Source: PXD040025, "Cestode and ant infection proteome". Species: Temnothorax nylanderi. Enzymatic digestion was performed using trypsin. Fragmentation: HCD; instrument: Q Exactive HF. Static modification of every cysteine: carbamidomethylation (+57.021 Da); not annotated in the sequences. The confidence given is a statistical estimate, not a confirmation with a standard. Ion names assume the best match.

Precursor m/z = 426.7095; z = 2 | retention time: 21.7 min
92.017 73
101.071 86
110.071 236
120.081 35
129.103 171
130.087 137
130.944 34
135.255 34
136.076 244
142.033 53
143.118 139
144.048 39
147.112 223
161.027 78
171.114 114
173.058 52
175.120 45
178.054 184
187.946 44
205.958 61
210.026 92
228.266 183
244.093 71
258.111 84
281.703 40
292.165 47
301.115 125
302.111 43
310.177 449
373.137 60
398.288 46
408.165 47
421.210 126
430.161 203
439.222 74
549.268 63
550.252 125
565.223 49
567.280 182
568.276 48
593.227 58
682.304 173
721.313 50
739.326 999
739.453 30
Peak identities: 739.326 = y6 | 310.177 = y2 | 136.076 = Y immonium | 147.112 = y1 | 430.161 = internal-GDQE | 567.280 = y4 | 682.304 = y5 | 129.103 = y1-H2O | 143.118 = a2 | 130.087 = y1-NH3 | 421.210 = y3-H2O | 301.115 = internal-GDQ | 550.252 = y4-NH3 | 171.114 = b2 | 101.071 = Q immonium | 258.111 = internal-QE | 439.222 = y3 | 244.093 = internal-DQ | 549.268 = y4-H2O | 373.137 = internal-DQE | 173.058 = internal-GD | 721.313 = y6-H2O | 292.165 = y2-H2O
Top hit: LGDQEYK
Confidence in the match: confident
Modified residues: none
Error: +2.3 ppm
Intensity explained: 72%
Cleavages seen: 6 of 6
Measured neutral mass: 851.404 Da